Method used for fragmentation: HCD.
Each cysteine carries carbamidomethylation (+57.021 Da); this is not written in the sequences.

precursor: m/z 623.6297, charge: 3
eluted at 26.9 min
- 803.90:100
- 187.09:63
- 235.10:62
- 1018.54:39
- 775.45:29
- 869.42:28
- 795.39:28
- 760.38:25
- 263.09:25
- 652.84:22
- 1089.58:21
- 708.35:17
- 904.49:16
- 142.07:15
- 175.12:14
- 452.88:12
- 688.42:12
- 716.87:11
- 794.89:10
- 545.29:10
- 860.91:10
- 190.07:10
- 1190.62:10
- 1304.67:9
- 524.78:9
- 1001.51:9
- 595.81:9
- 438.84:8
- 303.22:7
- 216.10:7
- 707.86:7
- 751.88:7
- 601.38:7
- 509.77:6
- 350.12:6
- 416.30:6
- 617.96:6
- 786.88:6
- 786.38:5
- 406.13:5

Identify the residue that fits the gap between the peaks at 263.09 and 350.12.
gap=87.03; residue=serine (S); residue mass=87.03

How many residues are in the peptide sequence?
17 residues long.

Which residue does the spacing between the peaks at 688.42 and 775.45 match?
They sit 87.03 apart, and that matches serine (S) (residue mass 87.03).

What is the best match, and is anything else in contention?
MMSSQNTANESSNALKR (prob. 99%)

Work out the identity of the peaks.
175.12 is y(1) | 216.10 is int(SQ) | 235.10 is a(2) | 263.09 is b(2) | 303.22 is y(2) | 350.12 is b(3) | 416.30 is y(3) | 509.77 is y(9) 2+ | 545.29 is y(10) 2+ | 595.81 is y(11) 2+ | 601.38 is y(5) | 617.96 is parent-NH3 3+ | 652.84 is y(12) 2+ | 688.42 is y(6) | 707.86 is y(13)-H2O 2+ | 708.35 is y(13)-NH3 2+ | 716.87 is y(13) 2+ | 751.88 is y(14)-NH3 2+ | 760.38 is y(14) 2+ | 775.45 is y(7) | 794.89 is y(15)-H2O 2+ | 795.39 is y(15)-NH3 2+ | 803.90 is y(15) 2+ | 860.91 is y(16)-NH3 2+ | 869.42 is y(16) 2+ | 904.49 is y(8) | 1001.51 is y(9)-NH3 | 1018.54 is y(9) | 1089.58 is y(10) | 1190.62 is y(11) | 1304.67 is y(12)

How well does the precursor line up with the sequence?
With a calculated m/z of 623.6245, the error comes to +8.4 ppm.

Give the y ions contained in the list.
y1, y2, y3, y5, y6, y7, y8, y9, y10, y11, y12, y13, y14, y15 and y16.

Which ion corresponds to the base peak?
The ion at m/z 803.90 is y(15) 2+, corresponding to the last 15 residues (SSQNTANESSNALKR), charge 2+.